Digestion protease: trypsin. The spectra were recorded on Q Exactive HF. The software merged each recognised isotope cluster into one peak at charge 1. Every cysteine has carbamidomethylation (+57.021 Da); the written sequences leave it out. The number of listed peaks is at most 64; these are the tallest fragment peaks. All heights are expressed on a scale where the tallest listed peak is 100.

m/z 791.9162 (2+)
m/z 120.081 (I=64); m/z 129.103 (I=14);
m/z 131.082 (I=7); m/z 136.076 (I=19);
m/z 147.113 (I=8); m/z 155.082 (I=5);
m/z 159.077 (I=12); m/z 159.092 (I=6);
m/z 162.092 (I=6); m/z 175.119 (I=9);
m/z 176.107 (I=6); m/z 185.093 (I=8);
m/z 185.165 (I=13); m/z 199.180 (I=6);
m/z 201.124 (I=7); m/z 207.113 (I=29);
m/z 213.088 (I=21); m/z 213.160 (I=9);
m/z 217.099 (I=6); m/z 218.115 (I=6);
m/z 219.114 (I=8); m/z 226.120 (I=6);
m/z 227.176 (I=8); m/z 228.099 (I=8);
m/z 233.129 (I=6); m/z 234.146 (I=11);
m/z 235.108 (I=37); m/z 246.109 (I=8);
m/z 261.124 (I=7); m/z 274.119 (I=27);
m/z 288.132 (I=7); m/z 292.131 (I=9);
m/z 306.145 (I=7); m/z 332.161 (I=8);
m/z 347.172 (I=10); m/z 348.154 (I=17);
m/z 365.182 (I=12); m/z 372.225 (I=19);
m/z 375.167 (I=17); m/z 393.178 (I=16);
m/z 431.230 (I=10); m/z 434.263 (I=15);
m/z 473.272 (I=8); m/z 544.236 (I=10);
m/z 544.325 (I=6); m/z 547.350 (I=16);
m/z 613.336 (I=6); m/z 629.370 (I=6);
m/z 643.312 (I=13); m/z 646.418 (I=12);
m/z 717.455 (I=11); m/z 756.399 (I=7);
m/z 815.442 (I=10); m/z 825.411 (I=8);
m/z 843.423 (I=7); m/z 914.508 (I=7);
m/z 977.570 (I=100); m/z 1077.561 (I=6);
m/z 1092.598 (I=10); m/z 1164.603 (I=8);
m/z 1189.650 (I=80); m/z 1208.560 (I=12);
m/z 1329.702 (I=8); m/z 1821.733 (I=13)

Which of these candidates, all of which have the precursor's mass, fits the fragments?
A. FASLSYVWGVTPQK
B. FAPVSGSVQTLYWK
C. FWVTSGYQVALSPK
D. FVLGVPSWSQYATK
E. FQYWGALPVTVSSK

A, peptide FASLSYVWGVTPQK. Matched b and y ion counts: 10 for A, 2 for B, 1 for C, 1 for D and 2 for E.

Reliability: confident, 99%
Peak assignments:
- F immonium, 120.081
- y_1-H2O, 129.103
- Y immonium, 136.076
- y_1, 147.113
- W immonium, 159.092
- b_2, 219.114
- b_3-H2O, 288.132
- b_3, 306.145
- y_3, 372.225
- y_4, 473.272
- y_6, 629.370
- y_7, 815.442
- y_8, 914.508
- y_9, 1077.561
- y_10, 1164.603
Probably mixed in: FSGTPDPYAVLSLSK, charge 2, m/z 791.41; its peaks: y_2 234.146, b_2 235.108, b_3 292.131, b_4 393.178, y_4 434.263, y_5 547.350, y_6 646.418, y_7 717.455, y_9 977.570, y_10 1092.598, y_11 1189.650